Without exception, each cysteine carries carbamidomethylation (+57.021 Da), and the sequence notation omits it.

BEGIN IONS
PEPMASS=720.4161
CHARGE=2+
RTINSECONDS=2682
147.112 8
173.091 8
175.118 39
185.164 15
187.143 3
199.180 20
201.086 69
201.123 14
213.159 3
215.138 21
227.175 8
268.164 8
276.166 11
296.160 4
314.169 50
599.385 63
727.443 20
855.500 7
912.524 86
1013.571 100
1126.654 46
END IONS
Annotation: 175.118 is y1 | 276.166 is y2 | 599.385 is y5 | 727.443 is y6 | 855.500 is y7 | 912.524 is y8 | 1013.571 is y9 | 1126.654 is y10 | 201.086 is b2 | 314.169 is b3 | 296.160 is b3-H2O | 173.091 is a2 | 187.143 is internal LT-CO | 199.180 is internal IL-CO | 215.138 is internal LT | 227.175 is internal IL
Proposed peptides: {"EAILTGQQPLLTR": "99%"}
Modified residues: none | Formula: C63H110N18O20 | Precursor error: +2.3 ppm | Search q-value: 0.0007 | Measured neutral mass: 1438.818 Da | Order not shown by the fragments: E1-A2, P9-L11

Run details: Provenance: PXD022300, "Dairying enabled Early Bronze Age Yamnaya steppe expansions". Experimental condition: organism: Homo sapiens; material: dental calculus (ancient). The digest was prepared with trypsin. The data come from Q Exactive HF.